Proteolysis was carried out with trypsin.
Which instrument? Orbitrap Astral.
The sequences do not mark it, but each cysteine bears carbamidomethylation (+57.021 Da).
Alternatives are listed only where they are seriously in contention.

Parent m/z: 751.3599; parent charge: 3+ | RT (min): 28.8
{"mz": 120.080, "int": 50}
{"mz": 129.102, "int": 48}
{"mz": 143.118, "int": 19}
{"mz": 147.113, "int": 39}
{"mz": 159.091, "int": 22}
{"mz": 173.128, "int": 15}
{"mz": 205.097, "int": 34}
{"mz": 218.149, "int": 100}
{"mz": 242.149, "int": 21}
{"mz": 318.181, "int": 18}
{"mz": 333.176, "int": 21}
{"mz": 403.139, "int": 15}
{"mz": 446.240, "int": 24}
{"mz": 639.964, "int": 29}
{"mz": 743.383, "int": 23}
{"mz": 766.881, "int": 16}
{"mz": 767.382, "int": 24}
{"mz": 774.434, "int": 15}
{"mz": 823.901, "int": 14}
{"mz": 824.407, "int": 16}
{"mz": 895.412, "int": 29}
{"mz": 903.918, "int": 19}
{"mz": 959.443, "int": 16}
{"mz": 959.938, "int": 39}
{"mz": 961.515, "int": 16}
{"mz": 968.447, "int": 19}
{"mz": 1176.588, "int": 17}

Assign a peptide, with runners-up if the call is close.
FGLQCNGADLSEWDKVVDAK, 0.99

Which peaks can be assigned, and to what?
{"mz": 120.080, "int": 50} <immonium F>
{"mz": 129.102, "int": 48} <y1-H2O>
{"mz": 143.118, "int": 19} <?>
{"mz": 147.113, "int": 39} <y1>
{"mz": 159.091, "int": 22} <immonium W>
{"mz": 173.128, "int": 15} <?>
{"mz": 205.097, "int": 34} <b2>
{"mz": 218.149, "int": 100} <y2>
{"mz": 242.149, "int": 21} <internal LQ>
{"mz": 318.181, "int": 18} <b3>
{"mz": 333.176, "int": 21} <y3>
{"mz": 403.139, "int": 15} <internal QCN>
{"mz": 446.240, "int": 24} <b4>
{"mz": 639.964, "int": 29} <?>
{"mz": 743.383, "int": 23} <?>
{"mz": 766.881, "int": 16} <y14²⁺>
{"mz": 767.382, "int": 24} <y14²⁺ M+1>
{"mz": 774.434, "int": 15} <y7>
{"mz": 823.901, "int": 14} <y15²⁺>
{"mz": 824.407, "int": 16} <y15²⁺ M+1>
{"mz": 895.412, "int": 29} <y16-NH3²⁺>
{"mz": 903.918, "int": 19} <y16²⁺>
{"mz": 959.443, "int": 16} <y17-NH3²⁺>
{"mz": 959.938, "int": 39} <?>
{"mz": 961.515, "int": 16} <?>
{"mz": 968.447, "int": 19} <?>
{"mz": 1176.588, "int": 17} <y10>